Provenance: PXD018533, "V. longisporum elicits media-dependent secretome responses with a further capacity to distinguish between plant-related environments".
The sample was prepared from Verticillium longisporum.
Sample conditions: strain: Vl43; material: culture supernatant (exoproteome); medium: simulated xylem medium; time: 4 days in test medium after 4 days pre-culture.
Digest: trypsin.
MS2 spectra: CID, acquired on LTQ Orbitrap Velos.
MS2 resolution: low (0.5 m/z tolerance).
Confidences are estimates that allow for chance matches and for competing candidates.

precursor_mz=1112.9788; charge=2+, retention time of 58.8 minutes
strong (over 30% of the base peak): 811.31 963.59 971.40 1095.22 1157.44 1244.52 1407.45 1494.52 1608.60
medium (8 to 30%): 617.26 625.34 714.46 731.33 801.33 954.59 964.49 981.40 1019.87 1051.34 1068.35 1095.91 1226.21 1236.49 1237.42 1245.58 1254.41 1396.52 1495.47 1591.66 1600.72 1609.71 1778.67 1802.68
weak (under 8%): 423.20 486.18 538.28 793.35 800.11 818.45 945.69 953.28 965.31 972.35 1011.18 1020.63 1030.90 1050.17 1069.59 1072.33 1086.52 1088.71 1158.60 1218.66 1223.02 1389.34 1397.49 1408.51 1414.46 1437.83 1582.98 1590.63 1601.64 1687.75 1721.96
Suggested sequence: ADLFGLNSYSWC[Carbamidomethyl]GESDFEK
Match confidence: confident
Mods: carbamidomethylation on C12
Backbone bonds with an ion: 13 of 18
Order taken from the database: A1-D2, G5-L6, G13-E14, F17-K19
Fragment annotation: {"y3": 423.20, "y4": 538.28, "y5": 625.34, "y7": 811.31, "y8": 971.40, "y9": 1157.44, "y10": 1244.52, "y11": 1407.45, "y12": 1494.52, "y13": 1608.60, "y15": 1778.67, "y16++": 963.59, "y17++": 1019.87, "b6": 617.26, "b7": 731.33, "b8": 818.45, "b9": 981.40, "b11": 1254.41, "b12": 1414.46, "b14": 1600.72, "b15": 1687.75, "b16": 1802.68, "y7-H2O": 793.35, "y8-H2O": 953.28, "y13-H2O": 1590.63, "y16-H2O++": 954.59, "b5-H2O": 486.18, "b8-NH3": 801.33, "b10-NH3": 1051.34, "b11-H2O": 1236.49, "b12-H2O": 1396.52, "b10 or y18-H2O++": 1068.35, "y8 isotope": 972.35, "y9 isotope": 1158.60, "b11-H2O isotope": 1237.42, "y10 isotope": 1245.58, "y11 isotope": 1408.51, "y12 isotope": 1495.47, "b14 isotope": 1601.64, "y13 isotope": 1609.71}